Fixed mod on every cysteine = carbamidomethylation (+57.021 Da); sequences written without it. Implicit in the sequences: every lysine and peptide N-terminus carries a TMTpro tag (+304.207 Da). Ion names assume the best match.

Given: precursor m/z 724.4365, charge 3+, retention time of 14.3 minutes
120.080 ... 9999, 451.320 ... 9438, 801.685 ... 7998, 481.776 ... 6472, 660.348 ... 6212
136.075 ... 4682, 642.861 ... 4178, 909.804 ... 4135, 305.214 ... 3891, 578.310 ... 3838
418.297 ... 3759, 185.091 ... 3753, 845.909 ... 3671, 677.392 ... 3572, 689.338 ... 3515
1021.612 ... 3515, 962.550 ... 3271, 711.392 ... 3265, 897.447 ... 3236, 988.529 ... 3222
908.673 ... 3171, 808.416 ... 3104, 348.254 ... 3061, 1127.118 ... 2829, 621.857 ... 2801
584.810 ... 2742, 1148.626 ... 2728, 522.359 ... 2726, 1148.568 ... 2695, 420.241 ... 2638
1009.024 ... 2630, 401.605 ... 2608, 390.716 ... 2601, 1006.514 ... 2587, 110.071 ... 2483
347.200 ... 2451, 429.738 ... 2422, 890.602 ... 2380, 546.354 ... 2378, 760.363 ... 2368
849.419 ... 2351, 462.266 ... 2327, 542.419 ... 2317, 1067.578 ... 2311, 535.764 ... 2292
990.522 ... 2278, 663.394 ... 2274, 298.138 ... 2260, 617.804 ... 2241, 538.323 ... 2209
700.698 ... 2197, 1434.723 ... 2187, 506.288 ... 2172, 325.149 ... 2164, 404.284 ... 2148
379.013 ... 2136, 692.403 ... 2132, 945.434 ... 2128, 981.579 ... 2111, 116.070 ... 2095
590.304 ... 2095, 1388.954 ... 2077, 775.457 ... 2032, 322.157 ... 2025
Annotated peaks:
mz,ion
136.075,imm. Y
305.214,intact tag
418.297,b1
451.320,y1
522.359,y2
546.354,b2
962.550,b6
Best match: IQVTTDLYQVLAAK
Confidence: probable, 90%
Next best: none found
Modified residues: only the fixed ones | Molecular formula: C87[13C]14H169N19[15N]4O28 | Mass error: +0.8 ppm | Bonds covered: 5 of 13 | Taxon: Homo sapiens | Observed mass: 2170.288 Da | Order not fixed by the main ion series: V3-D6, L7-A12

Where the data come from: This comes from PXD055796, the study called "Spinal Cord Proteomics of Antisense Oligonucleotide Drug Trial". The sample is from Homo sapiens. Protein cleavage by trypsin. Setup: Orbitrap Astral, HCD.